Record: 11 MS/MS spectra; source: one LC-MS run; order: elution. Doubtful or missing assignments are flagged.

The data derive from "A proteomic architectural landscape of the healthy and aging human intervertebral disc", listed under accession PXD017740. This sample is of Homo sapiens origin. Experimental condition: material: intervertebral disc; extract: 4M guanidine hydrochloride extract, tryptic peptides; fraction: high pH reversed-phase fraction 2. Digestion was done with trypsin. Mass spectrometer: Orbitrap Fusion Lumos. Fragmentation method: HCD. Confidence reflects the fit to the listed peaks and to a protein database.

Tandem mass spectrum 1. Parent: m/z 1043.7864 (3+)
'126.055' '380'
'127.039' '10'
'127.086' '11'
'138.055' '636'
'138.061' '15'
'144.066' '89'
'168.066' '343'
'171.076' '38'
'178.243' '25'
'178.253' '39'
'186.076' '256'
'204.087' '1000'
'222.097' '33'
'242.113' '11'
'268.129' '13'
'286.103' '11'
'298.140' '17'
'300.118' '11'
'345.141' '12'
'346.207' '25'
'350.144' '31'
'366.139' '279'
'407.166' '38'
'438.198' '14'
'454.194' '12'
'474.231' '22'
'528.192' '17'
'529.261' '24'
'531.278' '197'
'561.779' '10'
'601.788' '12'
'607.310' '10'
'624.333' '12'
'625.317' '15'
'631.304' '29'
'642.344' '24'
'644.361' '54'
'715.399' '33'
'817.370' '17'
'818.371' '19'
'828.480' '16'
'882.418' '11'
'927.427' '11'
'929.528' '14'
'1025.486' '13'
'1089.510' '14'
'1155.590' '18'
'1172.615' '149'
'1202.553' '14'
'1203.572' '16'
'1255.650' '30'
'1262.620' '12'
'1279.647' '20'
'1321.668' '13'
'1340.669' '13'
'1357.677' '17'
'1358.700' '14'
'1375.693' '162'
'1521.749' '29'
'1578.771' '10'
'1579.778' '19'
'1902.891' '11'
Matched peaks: ox HexNAc fragment at 138.055, ox HexNAc fragment at 144.066, ox HexNAc-2H2O at 168.066, ox HexNAc-H2O at 186.076, ox HexNAc at 204.087, internal PAE at 298.140, b3 at 345.141, ox HexHexNAc at 366.139, ox Hex2HexNAc at 528.192, b5 at 529.261, y5 at 531.278, b6-H2O at 624.333, b6-NH3 at 625.317, b6 at 642.344, y6 at 644.361, y7 at 715.399, y8 at 828.480, y9 at 929.528, Y0 at 1172.615, Y1 at 1375.693, Y1+Fuc at 1521.749, Y2 at 1578.771, Y2 isotope at 1579.778, Y4 at 1902.891
Peptide call: NETLALPAESK carrying about 1956 Da of N-glycan of unsettled composition, taking the precursor as the M+1 isotope peak
Confidence in the match: fairly high
Not ruled out: none found

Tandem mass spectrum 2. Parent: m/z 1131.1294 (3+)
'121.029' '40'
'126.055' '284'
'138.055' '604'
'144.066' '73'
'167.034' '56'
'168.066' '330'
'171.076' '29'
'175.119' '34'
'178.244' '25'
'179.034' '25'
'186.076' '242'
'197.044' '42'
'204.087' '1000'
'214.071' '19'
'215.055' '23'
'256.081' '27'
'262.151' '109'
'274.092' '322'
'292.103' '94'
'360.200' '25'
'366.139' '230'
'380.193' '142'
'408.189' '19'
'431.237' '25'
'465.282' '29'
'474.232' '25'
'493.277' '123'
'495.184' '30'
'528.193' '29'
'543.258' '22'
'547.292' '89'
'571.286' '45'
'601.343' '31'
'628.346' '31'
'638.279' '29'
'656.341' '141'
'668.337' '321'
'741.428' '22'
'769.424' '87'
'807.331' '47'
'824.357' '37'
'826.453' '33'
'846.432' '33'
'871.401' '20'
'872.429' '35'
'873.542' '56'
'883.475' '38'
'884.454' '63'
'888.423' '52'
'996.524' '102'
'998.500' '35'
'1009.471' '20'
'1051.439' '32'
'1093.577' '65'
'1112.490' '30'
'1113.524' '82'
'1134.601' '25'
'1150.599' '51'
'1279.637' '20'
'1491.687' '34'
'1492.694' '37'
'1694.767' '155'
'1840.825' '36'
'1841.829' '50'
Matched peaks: ox HexNAc fragment at 138.055, ox HexNAc fragment at 144.066, ox HexNAc-2H2O at 168.066, y1 at 175.119, ox HexNAc-H2O at 186.076, ox HexNAc at 204.087, y2 at 262.151, ox NeuAc-H2O at 274.092, ox NeuAc at 292.103, ox HexHexNAc at 366.139, y4 at 474.232, ox Hex2HexNAc at 528.193, y5 at 571.286, y6 at 668.337, b7-NH3 at 807.331, b7 at 824.357, y8 at 872.429, Y0 at 1491.687, Y0 isotope at 1492.694, Y1 at 1694.767, Y1+Fuc at 1840.825, Y1+Fuc isotope at 1841.829
Peptide call: FEN[+1897.6821]QTGFPPPDSR at M+2
Confidence in the match: fairly high
Not ruled out: none found

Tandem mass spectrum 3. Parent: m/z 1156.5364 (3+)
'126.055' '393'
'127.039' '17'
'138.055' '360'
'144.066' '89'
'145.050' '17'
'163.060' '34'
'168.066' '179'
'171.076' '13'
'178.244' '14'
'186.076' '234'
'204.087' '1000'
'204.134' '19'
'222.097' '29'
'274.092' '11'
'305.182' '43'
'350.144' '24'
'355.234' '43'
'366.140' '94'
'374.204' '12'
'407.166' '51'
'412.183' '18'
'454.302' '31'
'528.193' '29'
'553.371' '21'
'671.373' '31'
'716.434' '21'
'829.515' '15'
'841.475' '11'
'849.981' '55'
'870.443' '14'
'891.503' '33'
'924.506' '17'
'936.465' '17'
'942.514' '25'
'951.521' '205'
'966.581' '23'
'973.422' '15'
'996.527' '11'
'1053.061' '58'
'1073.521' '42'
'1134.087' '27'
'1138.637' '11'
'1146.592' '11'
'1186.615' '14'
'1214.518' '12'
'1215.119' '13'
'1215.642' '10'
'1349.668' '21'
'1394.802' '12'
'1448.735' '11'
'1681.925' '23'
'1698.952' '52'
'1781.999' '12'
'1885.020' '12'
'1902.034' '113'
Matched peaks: none
Peptide call: none found

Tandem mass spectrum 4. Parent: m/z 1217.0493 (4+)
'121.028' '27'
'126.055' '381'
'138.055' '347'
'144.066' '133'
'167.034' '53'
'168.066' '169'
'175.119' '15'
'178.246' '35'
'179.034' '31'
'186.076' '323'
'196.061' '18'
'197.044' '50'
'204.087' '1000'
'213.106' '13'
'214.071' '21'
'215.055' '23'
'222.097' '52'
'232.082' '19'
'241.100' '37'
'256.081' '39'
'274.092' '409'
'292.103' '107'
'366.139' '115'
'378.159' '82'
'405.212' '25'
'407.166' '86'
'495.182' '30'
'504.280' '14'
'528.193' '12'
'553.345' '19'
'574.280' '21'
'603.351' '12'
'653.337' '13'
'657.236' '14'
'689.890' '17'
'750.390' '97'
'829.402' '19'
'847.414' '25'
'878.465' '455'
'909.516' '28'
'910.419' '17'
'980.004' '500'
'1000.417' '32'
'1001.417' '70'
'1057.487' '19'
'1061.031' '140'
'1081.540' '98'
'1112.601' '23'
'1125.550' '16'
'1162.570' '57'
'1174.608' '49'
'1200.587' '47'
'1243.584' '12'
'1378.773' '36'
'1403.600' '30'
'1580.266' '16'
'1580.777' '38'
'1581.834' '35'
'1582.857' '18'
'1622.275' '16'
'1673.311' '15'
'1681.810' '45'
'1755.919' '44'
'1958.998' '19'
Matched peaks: ox HexNAc fragment at 138.055, ox HexNAc fragment at 144.066, ox HexNAc-2H2O at 168.066, ox HexNAc-H2O at 186.076, ox HexNAc at 204.087, ox HexHexNAc at 366.139, b3 at 405.212, b4 at 504.280, ox Hex2HexNAc at 528.193, b5 at 603.351, y6 at 653.337, y7 at 750.390, y8 at 910.419, y9 at 1057.487, b20++ at 1125.550, y13 at 1403.600, Y0++ at 1580.266, Y0++ isotope at 1580.777, Y1++ at 1681.810
Peptide call: YIQVVYLHNNNISVVGSSDFC[+57.0215]PPGHNTK carrying about 1705 Da of N-glycan of unsettled composition, taking the precursor as the M+1 isotope peak
Confidence in the match: fairly high
Not ruled out: none found

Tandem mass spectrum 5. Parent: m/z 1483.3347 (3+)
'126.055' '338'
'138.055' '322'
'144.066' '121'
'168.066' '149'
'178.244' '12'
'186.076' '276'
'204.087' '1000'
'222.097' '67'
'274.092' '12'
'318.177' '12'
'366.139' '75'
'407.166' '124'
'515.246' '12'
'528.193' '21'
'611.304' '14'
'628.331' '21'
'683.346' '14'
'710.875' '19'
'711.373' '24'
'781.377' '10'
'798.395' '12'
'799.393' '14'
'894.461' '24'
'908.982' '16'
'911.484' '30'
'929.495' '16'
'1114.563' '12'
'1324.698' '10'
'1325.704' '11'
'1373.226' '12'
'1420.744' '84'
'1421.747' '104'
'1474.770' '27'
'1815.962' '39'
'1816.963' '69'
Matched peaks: none
Peptide call: unidentified

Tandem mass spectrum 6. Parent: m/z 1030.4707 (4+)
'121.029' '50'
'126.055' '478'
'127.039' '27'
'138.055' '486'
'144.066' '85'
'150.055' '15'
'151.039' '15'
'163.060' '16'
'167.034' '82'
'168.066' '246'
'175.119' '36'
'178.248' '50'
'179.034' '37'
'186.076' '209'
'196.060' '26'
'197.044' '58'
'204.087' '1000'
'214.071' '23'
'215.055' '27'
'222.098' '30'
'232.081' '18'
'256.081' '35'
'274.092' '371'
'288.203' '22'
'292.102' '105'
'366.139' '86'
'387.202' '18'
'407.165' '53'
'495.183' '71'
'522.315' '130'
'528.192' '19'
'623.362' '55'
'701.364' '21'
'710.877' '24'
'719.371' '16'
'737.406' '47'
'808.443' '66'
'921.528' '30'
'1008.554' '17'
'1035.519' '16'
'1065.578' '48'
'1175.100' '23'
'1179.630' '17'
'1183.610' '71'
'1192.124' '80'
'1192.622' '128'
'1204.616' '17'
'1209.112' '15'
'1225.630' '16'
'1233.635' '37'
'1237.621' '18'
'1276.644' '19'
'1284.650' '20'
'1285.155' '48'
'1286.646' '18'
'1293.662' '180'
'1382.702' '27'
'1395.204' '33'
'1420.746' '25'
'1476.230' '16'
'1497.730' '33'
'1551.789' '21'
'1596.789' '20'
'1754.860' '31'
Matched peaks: ox HexNAc fragment at 138.055, ox HexNAc fragment at 144.066, ox HexNAc-2H2O at 168.066, y1 at 175.119, ox HexNAc-H2O at 186.076, ox HexNAc at 204.087, ox NeuAc-H2O at 274.092, y2 at 288.203, ox NeuAc at 292.102, ox HexHexNAc at 366.139, y4 at 522.315, ox Hex2HexNAc at 528.192, y5 at 623.362, b7-H2O at 701.364, b7 at 719.371, y6 at 737.406, y7 at 808.443, y8 at 921.528, y9 at 1008.554, y10 at 1065.578, y11 at 1179.630, Y0++ at 1192.124, Y0++ isotope at 1192.622, b12 at 1204.616, y12-H2O at 1276.644, Y1++ at 1293.662, Y2++ at 1395.204, Y3++ at 1476.230, y15 at 1551.789
Peptide call: LGLSFNSISAVDNGSLANTPHLR, glycosylated (about 1736 Da of glycan, composition uncertain)
Confidence in the match: fairly high
Not ruled out: none found

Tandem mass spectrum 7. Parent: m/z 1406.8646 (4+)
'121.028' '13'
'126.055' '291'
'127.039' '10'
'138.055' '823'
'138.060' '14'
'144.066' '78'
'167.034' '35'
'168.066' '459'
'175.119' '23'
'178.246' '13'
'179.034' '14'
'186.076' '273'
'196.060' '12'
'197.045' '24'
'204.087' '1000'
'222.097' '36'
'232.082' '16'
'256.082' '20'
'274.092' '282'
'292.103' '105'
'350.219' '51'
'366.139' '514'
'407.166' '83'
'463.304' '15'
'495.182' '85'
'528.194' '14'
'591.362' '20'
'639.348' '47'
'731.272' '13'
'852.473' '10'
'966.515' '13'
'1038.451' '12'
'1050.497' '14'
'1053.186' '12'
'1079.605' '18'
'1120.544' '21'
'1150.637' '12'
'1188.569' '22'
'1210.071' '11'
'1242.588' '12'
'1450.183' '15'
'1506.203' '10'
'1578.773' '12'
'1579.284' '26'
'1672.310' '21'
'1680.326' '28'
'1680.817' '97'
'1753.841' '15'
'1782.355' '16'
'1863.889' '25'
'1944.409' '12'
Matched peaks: ox HexNAc fragment at 138.055, ox HexNAc fragment at 144.066, ox HexNAc-2H2O at 168.066, y1 at 175.119, ox HexNAc-H2O at 186.076, ox HexNAc at 204.087, b3 at 350.219, ox HexHexNAc at 366.139, b4 at 463.304, ox Hex2HexNAc at 528.194, b5 at 591.362, y5 at 639.348, b7 at 852.473, b8 at 966.515, b9 at 1079.605, Y1+++ at 1120.544, b10 at 1150.637, y21++ at 1210.071, Y0++ at 1578.773, Y0++ isotope at 1579.284, Y1++ at 1680.326, Y1++ isotope at 1680.817
Peptide call: VIHLQFNNIASITDDTFC[+57.0215]KANDTSYIR plus an N-glycan near 2467 Da; its composition is open, taking the precursor as the M+1 isotope peak
Confidence in the match: fairly high
Not ruled out: none found

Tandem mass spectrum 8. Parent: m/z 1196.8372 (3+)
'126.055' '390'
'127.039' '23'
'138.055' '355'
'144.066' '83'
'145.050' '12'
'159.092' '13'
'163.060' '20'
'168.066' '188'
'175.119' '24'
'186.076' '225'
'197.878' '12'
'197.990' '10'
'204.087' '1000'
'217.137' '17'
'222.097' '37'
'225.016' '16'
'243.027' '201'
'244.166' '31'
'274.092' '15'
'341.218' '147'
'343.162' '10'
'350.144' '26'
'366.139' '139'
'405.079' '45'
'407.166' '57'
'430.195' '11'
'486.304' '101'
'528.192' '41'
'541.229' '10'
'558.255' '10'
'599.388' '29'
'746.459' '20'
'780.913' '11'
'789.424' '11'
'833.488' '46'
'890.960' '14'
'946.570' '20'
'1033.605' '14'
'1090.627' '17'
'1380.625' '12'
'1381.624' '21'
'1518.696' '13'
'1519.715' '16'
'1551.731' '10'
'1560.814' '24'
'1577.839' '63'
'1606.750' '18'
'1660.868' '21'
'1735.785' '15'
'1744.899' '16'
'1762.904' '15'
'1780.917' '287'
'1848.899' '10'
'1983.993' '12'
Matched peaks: ox HexNAc fragment at 138.055, ox HexNAc fragment at 144.066, ox HexNAc-2H2O at 168.066, y1 at 175.119, ox HexNAc-H2O at 186.076, ox HexNAc at 204.087, a2 at 217.137, ox HexHexNAc at 366.139, y4 at 486.304, ox Hex2HexNAc at 528.192, y5 at 599.388, y6 at 746.459, Y0++ at 789.424, y7 at 833.488, Y1++ at 890.960, y8 at 946.570, y9 at 1033.605, y10 at 1090.627, Y0 at 1577.839, Y1 at 1780.917, Y2 at 1983.993
Peptide call: MIENGSLSFLPTLR with an N-glycan of about 2011 Da, composition not settled
Confidence in the match: fairly high
Not ruled out: none found

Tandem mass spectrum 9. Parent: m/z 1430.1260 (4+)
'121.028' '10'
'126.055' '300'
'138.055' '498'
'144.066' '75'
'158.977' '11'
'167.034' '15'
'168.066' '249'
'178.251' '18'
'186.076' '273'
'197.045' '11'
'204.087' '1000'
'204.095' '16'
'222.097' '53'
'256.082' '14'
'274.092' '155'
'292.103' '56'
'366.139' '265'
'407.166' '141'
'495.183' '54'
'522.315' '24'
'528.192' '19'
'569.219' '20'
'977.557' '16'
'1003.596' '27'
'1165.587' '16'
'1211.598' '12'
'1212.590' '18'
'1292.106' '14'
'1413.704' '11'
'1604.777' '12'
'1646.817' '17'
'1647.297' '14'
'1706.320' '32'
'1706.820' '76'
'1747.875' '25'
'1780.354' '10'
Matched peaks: none
Peptide call: none found

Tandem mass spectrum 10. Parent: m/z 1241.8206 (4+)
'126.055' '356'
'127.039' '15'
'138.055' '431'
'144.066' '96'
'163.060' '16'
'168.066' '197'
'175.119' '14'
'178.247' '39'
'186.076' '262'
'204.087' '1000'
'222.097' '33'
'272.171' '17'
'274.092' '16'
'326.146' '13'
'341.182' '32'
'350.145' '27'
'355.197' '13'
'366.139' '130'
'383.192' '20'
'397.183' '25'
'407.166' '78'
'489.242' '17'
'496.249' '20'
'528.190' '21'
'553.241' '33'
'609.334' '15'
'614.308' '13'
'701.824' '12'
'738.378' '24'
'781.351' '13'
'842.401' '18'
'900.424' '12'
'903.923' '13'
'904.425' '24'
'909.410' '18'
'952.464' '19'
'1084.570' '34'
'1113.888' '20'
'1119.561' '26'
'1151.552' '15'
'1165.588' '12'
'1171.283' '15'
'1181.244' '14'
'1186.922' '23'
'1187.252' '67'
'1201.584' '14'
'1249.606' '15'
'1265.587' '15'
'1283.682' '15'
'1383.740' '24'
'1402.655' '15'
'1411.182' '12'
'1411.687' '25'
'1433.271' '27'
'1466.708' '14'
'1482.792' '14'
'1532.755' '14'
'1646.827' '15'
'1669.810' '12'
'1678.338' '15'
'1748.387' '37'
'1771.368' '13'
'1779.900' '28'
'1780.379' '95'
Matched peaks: ox HexNAc fragment at 138.055, ox HexNAc fragment at 144.066, ox HexNAc-2H2O at 168.066, y1 at 175.119, ox HexNAc-H2O at 186.076, ox HexNAc at 204.087, internal PNN at 326.146, ox HexHexNAc at 366.139, internal PNNA at 397.183, y5-CH4SO at 489.242, b5 at 496.249, ox Hex2HexNAc at 528.190, y5 at 553.241, b6 at 609.334, y12++ at 701.824, b7 at 738.378, y7 at 781.351, y15++ at 903.923, y15++ isotope at 904.425, y8 at 909.410, Y1+++ at 1186.922, Y1+++ isotope at 1187.252, y11-CH4SO at 1201.584, y11 at 1265.587, y12 at 1402.655, Y0++ at 1678.338
Peptide call: VPNNALEGLENLTALYLQHNEIQEVGSSM[+15.9949]R carrying about 1607 Da of N-glycan of unsettled composition, taking the precursor as the M+2 isotope peak
Confidence in the match: fairly high
Not ruled out: none found

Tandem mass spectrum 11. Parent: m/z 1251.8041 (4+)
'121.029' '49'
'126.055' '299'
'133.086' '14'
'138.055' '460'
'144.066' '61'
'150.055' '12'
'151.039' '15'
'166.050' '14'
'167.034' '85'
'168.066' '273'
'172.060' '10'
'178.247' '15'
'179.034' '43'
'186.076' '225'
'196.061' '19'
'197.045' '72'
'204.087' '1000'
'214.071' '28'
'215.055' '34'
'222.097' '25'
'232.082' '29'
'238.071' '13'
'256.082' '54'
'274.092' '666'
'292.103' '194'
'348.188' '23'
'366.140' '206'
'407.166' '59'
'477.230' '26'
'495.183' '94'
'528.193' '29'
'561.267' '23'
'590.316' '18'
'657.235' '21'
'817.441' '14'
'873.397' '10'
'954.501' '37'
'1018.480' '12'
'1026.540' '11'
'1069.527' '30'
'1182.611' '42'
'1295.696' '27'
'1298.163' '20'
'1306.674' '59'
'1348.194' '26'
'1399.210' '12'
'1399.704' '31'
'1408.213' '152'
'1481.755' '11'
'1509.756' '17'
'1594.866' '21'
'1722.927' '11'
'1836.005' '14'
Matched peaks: ox HexNAc fragment at 138.055, ox HexNAc fragment at 144.066, ox HexNAc-2H2O at 168.066, ox HexNAc-H2O at 186.076, ox HexNAc at 204.087, ox NeuAc-H2O at 274.092, ox NeuAc at 292.103, y3 at 348.188, ox HexHexNAc at 366.140, y4 at 477.230, ox Hex2HexNAc at 528.193, b5 at 561.267, y5 at 590.316, ox HexHexNAcNeuAc at 657.235, y7 at 817.441, b8-NH3 at 873.397, y8 at 954.501, b9 at 1018.480, y17++ at 1026.540, y9 at 1069.527, y10 at 1182.611, y11 at 1295.696, Y0++ at 1306.674, Y1++ at 1408.213, Y2++ at 1509.756, y13 at 1594.866, y14 at 1722.927, y15 at 1836.005
Peptide call: AFENVTDLQWLILDHNLLENSK plus an N-glycan near 2392 Da; its composition is open
Confidence in the match: fairly high
Not ruled out: none found